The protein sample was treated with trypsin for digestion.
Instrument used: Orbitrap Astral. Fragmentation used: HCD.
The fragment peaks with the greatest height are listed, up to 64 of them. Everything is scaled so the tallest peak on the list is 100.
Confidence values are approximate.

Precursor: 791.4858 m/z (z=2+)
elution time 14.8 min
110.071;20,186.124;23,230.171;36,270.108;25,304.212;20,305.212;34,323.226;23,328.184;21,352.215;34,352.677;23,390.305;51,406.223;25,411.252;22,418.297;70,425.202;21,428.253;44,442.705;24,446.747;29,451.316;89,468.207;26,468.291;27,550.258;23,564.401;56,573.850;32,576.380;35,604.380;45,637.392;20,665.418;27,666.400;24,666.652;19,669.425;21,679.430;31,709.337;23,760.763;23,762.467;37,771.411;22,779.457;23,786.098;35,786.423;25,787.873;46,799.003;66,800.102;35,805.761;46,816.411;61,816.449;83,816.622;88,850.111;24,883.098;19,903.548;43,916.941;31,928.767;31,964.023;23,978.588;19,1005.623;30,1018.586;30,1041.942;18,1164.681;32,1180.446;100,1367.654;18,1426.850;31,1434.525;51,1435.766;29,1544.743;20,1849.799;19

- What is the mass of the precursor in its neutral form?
  The neutral mass is 1580.957 Da, from (m/z − 1.00728) × 2.

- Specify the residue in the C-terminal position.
  Lysine (K)

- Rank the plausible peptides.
    (tmtpro)-LWWLDLK(tmtpro) [95%]

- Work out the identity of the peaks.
  305.212,cleaved tag
390.305,a1
418.297,b1
451.316,y1
564.401,y2
576.380,a2
604.380,b2
679.430,y3
762.467,a3
903.548,b4
978.588,y5
1018.586,b5
1164.681,y6

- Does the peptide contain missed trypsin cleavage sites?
  No, none.

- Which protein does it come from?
  Hemopexin (HPX, P02790), residues 380 to 386.

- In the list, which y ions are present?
  y1, y2, y3, y5 and y6.

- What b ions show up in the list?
  b1, b2, b4 and b5.